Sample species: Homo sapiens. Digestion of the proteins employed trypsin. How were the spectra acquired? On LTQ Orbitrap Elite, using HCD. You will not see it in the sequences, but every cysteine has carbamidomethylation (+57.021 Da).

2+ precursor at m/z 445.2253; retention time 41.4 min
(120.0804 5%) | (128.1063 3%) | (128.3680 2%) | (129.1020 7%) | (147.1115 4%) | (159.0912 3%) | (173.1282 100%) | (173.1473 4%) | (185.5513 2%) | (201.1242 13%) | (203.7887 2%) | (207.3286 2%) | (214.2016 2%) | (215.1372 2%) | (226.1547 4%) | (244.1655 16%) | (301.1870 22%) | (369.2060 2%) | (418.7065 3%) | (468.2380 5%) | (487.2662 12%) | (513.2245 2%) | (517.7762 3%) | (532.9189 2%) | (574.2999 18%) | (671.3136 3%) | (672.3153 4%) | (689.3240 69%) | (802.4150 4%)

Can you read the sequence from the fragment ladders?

Neutral precursor mass: 888.436 Da, from m/z 445.2253 at charge 2+.

In the y series, reading runs from the C-terminus and begins at water plus a proton (19.018):
y1 147.1115: +128.0937 = K
y2 244.1655: +97.0540 = P
y3 301.1870: +57.0215 = G
y4 487.2662: +186.0792 = W
y5 574.2999: +87.0337 = S
y6 689.3240: +115.0241 = D
y7 802.4150: +113.0910 = L/I
MH+ - last y ion: 87.03 = S

Answer: the peptide is SLDSWGPK, with calculated mass 888.434 Da. These steps cannot tell L from I.

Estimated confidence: 0.99
Interpreted peaks:
- y1-H2O+, 129.1020
- y1+, 147.1115
- imm(W), 159.0912
- a2+, 173.1282
- b2+, 201.1242
- y2-H2O+, 226.1547
- y2+, 244.1655
- y3+, 301.1870
- y4+, 487.2662
- y5+, 574.2999
- y6-H2O+, 671.3136
- y6+, 689.3240
- y7+, 802.4150